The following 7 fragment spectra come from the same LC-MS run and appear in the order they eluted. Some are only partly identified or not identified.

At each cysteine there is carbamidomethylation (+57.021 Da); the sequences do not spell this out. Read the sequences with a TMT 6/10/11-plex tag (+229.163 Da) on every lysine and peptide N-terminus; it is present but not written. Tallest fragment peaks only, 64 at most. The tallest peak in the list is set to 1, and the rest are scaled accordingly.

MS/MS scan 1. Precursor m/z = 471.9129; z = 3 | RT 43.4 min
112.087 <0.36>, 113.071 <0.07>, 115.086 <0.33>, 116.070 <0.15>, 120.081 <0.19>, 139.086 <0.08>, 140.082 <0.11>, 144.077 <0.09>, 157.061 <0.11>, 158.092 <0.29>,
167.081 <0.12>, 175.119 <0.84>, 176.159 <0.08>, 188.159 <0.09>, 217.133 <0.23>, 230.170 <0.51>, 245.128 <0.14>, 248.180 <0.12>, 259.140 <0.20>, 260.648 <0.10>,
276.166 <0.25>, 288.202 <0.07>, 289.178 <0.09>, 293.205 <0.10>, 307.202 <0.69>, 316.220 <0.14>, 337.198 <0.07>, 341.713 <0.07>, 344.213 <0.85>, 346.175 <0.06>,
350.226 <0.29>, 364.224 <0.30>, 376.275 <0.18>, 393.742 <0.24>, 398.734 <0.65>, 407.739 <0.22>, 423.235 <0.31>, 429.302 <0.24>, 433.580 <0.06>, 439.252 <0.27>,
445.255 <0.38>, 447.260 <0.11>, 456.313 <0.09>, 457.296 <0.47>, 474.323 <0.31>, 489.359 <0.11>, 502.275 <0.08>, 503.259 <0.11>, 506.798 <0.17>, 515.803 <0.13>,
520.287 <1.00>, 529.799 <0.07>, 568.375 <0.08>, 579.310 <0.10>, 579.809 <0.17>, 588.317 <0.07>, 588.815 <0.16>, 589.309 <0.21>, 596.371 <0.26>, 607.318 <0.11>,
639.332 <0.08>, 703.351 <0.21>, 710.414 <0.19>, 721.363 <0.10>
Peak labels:
112.087,Imm-R-NH3
120.081,Imm-F
158.092,y1-NH3
175.119,y1
217.133,internal-PF-CO
230.170,cleaved tag
245.128,internal-PF
259.140,y2-NH3
260.648,y4++
276.166,y2
307.202,b3++
316.220,a1
344.213,b1
346.175,internal-PFT
364.224,b4++
398.734,b5-H3PO4++
423.235,y3
429.302,a2
439.252,precursor-H3PO4+++
447.260,b6-H3PO4++
457.296,b2
502.275,y4-H2O
503.259,y4-NH3
520.287,y4
589.309,y5-H3PO4
596.371,b3-NH3
703.351,y6-H3PO4
710.414,b4-NH3
Proposed peptide: NIRNS[Phospho]PFTR
Certainty: 0.99
Calculated mass: 1412.7129 Da
Matched intensity: 66%
Protein: E3 ubiquitin-protein ligase RBBP6 (RBBP6, Q7Z6E9)
Specificity: one end was not made by the enzyme
Order taken from the database: none

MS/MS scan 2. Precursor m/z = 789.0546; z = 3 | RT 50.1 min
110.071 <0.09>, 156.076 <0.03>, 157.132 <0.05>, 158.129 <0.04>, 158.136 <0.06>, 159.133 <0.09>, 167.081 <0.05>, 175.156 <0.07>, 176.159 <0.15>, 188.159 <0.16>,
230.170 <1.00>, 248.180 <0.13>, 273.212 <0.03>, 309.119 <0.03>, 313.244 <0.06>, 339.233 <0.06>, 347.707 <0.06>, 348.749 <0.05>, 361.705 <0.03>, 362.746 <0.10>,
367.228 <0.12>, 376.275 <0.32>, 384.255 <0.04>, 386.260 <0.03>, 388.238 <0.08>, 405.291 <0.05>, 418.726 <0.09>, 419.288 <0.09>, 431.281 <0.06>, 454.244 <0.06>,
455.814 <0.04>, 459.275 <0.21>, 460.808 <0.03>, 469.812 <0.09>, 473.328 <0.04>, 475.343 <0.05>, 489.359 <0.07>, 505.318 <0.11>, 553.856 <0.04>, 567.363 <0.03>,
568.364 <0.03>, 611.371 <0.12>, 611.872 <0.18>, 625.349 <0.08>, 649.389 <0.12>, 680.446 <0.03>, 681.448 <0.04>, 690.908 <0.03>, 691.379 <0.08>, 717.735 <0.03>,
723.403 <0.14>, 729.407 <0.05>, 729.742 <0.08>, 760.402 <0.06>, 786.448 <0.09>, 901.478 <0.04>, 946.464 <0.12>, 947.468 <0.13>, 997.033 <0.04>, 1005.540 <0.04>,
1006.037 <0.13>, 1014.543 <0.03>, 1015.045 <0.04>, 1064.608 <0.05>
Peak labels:
110.071,Imm-H
230.170,cleaved tag
339.233,a1
362.746,b2++
367.228,b1
376.275,y1
419.288,b3++
460.808,b4-H2O++
469.812,b4++
505.318,y2
553.856,b6-H3PO4++
611.371,b7-H3PO4++
611.872,b7-H3PO4++ 13C
691.379,y4
760.402,y5-H3PO4
946.464,y7-H3PO4
947.468,y7-H3PO4 13C
Proposed peptide: HKLTVS[Phospho]DGES[Phospho]GEEK picked at isotope +2
Certainty: 0.60
Alternative assignments: HKLT[Phospho]VSDGES[Phospho]GEEK picked at isotope +2 0.15

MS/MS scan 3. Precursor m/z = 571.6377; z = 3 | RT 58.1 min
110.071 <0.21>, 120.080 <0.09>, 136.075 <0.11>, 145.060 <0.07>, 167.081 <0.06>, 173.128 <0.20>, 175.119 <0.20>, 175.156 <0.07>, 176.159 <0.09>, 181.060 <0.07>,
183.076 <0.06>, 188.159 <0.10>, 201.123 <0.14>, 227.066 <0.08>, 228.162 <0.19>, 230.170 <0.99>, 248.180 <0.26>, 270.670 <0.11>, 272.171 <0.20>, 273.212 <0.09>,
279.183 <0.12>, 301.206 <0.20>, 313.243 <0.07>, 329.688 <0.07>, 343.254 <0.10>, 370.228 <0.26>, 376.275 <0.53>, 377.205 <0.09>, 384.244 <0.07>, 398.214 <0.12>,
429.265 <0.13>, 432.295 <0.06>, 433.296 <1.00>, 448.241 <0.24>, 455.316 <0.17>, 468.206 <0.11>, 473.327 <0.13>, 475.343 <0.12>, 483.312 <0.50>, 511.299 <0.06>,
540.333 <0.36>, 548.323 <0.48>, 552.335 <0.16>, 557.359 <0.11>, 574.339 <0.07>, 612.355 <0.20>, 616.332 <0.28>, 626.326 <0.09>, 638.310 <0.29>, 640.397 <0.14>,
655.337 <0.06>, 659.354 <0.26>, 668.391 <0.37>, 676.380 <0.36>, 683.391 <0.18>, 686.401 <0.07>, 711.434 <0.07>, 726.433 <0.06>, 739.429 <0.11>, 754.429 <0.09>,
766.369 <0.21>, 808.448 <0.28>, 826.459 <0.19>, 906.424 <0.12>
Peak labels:
173.128,internal-SI-CO
201.123,internal-SI
230.170,cleaved tag
273.212,a1
301.206,b1
370.228,b2-H3PO4
376.275,y1
433.296,y2
468.206,b2
483.312,b3-H3PO4
540.333,b4-H3PO4
548.323,y3
638.310,b4
659.354,y4-NH3
668.391,b5-H3PO4
676.380,y4
739.429,b6-H3PO4
766.369,b5
826.459,b7-H3PO4
906.424,b7-H2O
Proposed peptide: AS[Phospho]LGQASIQN[Deamidated]GK
Certainty: 0.90
Calculated mass: 1711.8912 Da
Matched intensity: 56%
Protein: Serine/threonine-protein kinase MARK2 (MARK2, Q7KZI7)
Order taken from the database: L3-G4, A6-I8

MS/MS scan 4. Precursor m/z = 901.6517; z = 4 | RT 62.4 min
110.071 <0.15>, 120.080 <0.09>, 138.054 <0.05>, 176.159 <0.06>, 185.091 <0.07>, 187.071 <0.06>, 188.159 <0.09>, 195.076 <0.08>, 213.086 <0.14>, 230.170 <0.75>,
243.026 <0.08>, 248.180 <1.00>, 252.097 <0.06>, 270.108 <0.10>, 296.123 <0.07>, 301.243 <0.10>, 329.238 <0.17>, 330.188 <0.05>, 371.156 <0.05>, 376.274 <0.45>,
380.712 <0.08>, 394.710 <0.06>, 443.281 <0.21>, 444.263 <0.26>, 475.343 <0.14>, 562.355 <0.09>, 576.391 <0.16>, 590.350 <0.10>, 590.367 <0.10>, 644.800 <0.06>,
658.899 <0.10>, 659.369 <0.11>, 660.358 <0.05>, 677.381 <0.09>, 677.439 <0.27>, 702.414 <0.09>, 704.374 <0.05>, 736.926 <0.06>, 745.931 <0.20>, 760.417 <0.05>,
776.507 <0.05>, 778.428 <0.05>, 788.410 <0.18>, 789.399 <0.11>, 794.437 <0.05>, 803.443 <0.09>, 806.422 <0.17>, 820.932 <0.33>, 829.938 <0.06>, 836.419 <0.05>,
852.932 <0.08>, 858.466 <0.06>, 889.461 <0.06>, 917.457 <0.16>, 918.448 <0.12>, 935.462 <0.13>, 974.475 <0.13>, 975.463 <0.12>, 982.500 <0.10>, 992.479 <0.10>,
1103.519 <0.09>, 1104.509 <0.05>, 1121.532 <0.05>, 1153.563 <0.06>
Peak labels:
110.071,Imm-H
120.080,Imm-F
230.170,cleaved tag
301.243,a1
329.238,b1
443.281,b2
562.355,a3
590.350,b3
659.369,b4-H2O
660.358,b4-NH3
677.381,b4
778.428,a5
788.410,b5-H2O
789.399,b5-NH3
806.422,b5
917.457,b6-H2O
918.448,b6-NH3
935.462,b6
974.475,b7-H2O
975.463,b7-NH3
992.479,b7
1103.519,b8-H2O
1104.509,b8-NH3
1121.532,b8
Proposed peptide: VNFSEEGETEEDDQDS[Phospho]SHS[Phospho]SVTTVKAR picked at isotope +2
Certainty: 0.05
Alternative assignments: VNFSEEGETEEDDQDSS[Phospho]HS[Phospho]SVTTVKAR picked at isotope +2 0.05; VNFSEEGETEEDDQDS[Phospho]S[Phospho]HSSVTTVKAR picked at isotope +2 0.05; VNFSEEGETEEDDQDSS[Phospho]HSS[Phospho]VTTVKAR picked at isotope +2 0.05

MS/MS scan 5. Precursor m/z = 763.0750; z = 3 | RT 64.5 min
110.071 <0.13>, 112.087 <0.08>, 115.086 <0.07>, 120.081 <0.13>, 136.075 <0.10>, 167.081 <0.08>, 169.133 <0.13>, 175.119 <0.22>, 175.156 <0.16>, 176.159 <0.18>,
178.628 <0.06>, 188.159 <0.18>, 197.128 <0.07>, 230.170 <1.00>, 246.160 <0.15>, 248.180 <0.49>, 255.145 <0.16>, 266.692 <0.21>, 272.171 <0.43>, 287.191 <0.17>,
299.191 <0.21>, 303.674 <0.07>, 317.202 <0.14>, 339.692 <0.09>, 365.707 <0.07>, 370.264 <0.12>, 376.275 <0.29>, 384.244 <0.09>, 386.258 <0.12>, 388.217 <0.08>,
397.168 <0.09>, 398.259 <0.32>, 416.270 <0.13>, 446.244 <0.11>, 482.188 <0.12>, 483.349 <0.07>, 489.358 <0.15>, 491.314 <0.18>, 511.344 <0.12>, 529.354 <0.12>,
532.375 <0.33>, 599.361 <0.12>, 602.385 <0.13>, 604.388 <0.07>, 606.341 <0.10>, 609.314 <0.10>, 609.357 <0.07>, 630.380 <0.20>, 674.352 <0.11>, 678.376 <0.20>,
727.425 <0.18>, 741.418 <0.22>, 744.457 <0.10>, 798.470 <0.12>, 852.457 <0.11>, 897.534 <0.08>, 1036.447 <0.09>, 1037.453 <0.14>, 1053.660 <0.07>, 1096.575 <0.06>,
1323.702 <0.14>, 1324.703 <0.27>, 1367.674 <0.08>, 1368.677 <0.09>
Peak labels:
112.087,Imm-R-NH3
175.119,y1
230.170,cleaved tag
266.692,y2++
317.202,b1
398.259,b2-H2O
416.270,b2
511.344,b3-H2O
529.354,b3
532.375,y2
630.380,y3-NH3
727.425,y4-NH3
744.457,y4
1053.660,y7
Proposed peptide: SVLPPDGNGS[Phospho]PVLPDKR picked at isotope +1
Certainty: 0.55
Alternative assignments: S[Phospho]VLPPDGN[Deamidated]GSPVLPDKR 0.30; S[Phospho]VLPPDGNGSPVLPDKR picked at isotope +1 0.05
Protein: ADP-ribosylation factor-like protein 6-interacting protein 6 (ARL6IP6, Q8N6S5)

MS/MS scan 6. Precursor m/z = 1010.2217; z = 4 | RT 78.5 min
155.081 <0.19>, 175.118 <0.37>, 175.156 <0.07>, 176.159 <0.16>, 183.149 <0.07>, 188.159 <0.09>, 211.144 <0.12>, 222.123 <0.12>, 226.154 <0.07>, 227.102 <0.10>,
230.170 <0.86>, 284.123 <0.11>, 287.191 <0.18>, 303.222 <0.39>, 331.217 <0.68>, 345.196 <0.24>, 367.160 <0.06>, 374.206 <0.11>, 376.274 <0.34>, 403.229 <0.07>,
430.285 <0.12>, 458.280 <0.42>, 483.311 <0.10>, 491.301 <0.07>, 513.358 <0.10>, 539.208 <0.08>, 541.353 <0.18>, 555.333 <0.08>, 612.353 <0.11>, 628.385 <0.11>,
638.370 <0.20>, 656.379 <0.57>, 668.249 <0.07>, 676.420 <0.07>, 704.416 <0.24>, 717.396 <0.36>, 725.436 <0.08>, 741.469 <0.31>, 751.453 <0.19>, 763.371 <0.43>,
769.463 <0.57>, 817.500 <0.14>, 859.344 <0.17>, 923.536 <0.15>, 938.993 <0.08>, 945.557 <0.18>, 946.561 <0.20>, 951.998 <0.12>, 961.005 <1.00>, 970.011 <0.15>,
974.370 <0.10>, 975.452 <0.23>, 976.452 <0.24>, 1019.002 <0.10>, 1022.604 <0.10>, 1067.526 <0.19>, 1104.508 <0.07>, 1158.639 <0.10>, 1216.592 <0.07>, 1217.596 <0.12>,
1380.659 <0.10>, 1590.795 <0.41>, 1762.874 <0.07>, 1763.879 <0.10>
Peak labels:
230.170,cleaved tag
345.196,b1
376.274,y1
430.285,a2
458.280,b2
491.301,y2
555.333,b3
628.385,a4
638.370,b4-H2O
656.379,b4
717.396,y4
741.469,a5
751.453,b5-H2O
769.463,b5
923.536,b7
1019.002,y16-H3PO4++
1022.604,b8
1067.526,y17-H3PO4++
Proposed peptide: DLPTIPGVTS[Phospho]PSSDEPPMEASQSHLRNS[Phospho]PEDK picked at isotope +1
Certainty: 0.45
Alternative assignments: DLPTIPGVTS[Phospho]PSSDEPPMEASQS[Phospho]HLRNSPEDK picked at isotope +1 0.10; DLPTIPGVT[Phospho]SPSSDEPPMEASQSHLRNS[Phospho]PEDK picked at isotope +1 0.05; DLPTIPGVTSPSS[Phospho]DEPPMEASQSHLRNS[Phospho]PEDK picked at isotope +1 0.05

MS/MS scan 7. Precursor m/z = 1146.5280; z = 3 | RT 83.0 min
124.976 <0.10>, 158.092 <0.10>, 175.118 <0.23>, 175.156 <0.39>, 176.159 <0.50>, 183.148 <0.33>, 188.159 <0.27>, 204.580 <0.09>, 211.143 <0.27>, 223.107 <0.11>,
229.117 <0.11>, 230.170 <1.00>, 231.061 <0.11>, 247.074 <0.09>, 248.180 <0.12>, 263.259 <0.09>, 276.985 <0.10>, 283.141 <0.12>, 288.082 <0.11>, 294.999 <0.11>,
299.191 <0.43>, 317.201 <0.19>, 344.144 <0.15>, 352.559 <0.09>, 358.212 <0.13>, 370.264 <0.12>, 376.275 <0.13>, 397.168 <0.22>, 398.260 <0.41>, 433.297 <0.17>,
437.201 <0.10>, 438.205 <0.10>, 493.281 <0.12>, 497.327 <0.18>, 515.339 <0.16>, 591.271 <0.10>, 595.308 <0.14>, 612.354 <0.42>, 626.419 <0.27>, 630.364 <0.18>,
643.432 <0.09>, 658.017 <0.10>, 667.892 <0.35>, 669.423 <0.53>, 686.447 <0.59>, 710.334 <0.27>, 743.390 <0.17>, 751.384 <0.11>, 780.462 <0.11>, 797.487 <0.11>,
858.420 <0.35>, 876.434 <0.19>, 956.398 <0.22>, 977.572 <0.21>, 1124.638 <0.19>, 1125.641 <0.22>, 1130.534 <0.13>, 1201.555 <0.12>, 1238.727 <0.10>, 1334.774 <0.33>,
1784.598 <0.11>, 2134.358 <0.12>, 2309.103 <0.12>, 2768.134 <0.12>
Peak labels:
158.092,y1-NH3
175.118,y1
230.170,cleaved tag
283.141,internal-NAP
288.082,internal-DDG
344.144,internal-DLD
358.212,internal-PLF
397.168,b1
398.260,b2-H3PO4
497.327,b3-H3PO4
595.308,b3
612.354,b4-H3PO4
667.892,y9++
669.423,y4-NH3
686.447,y4
710.334,b4
743.390,b5-H3PO4
797.487,y5-NH3
858.420,b6-H3PO4
956.398,b6
977.572,y6
1124.638,y7
1125.641,y7 13C
1201.555,b9-H3PO4
1334.774,y9
Proposed peptide: S[Phospho]VVDMDLDDTDDGDDNAPLFYQPGKR picked at isotope +1
Certainty: 0.80
Alternative assignments: S[Phospho]VVDMDLDDTDDGDDN[Deamidated]APLFYQPGKR 0.05
Protein: E3 ubiquitin-protein ligase UBR5 (UBR5, O95071)

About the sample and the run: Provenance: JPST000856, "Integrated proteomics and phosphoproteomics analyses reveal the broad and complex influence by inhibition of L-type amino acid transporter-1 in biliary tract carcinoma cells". Source species: Homo sapiens. The sample: strain: KKU-213; material: biliary tract cancer cells; extract: IMAC phosphopeptide enrichment. Digestion of the proteins employed trypsin. Acquired on Q Exactive.